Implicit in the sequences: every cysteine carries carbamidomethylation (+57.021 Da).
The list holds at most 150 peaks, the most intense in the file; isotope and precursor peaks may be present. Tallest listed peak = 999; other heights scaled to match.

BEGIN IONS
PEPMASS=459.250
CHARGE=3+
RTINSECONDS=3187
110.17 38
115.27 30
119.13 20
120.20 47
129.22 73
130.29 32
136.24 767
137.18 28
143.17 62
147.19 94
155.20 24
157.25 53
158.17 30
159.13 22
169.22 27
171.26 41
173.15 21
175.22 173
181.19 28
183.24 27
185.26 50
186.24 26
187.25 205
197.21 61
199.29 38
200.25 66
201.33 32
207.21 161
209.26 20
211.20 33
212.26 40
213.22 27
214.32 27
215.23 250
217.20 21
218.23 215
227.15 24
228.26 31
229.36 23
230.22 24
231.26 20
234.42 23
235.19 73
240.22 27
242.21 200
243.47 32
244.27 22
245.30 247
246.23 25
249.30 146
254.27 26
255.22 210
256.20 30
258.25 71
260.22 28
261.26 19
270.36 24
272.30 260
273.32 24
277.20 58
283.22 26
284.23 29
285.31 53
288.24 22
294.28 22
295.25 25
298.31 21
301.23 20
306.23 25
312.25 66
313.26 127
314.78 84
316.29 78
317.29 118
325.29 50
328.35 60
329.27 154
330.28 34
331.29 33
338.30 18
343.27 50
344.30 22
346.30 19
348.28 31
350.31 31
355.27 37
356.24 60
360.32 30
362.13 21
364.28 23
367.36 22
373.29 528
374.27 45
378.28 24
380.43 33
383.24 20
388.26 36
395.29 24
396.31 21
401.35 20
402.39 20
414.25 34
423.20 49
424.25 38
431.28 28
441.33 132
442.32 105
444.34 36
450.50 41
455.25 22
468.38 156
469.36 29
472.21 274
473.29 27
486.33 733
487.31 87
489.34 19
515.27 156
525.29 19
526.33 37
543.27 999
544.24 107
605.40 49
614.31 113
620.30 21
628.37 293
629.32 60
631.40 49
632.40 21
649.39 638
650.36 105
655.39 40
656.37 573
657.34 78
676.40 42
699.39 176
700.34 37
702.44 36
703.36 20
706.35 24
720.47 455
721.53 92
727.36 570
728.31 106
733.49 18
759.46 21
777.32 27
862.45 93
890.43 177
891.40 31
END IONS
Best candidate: ARDEAIAYLTPR
Match confidence: confident
Modified residues: none
Calculated mass: 1374.7256 Da
Explained intensity: 55%
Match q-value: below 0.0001
Precursor neutral mass: 1374.728 Da
Interpreted peaks:
543.27	b(5)+
136.24	imm Y
486.33	y(4)+
649.39	y(5)+
656.37	b(6)+
727.36	b(7)+
373.29	y(3)+
720.47	y(6)+
472.21	b(4)+
272.30	b(5)++ or y(2)+
255.22	y(2)-NH3+
187.25	y(3)++
890.43	b(8)+
175.22	y(1)+
468.38	y(4)-H2O+
515.27	a(5)+
544.24	b(5)+ 13C
728.31	b(7)+ 13C
650.36	y(5)+ 13C
721.53	y(6)+ 13C
487.31	y(4)+ 13C
657.34	b(6)+ 13C
343.27	b(3)+
374.27	y(3)+ 13C
891.40	b(8)+ 13C
228.26	b(2)+
469.36	y(4)-H2O+ 13C
473.29	b(4)+ 13C

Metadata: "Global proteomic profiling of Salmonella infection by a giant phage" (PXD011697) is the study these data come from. The origin of the sample is Salmonella phage SPN3US. Sample details: material: cells; medium: M9CA medium with glucose. The peptides result from digestion with trypsin. These spectra were measured on Orbitrap Fusion Lumos. Low-resolution MS/MS; allow 0.5 m/z on fragment masses.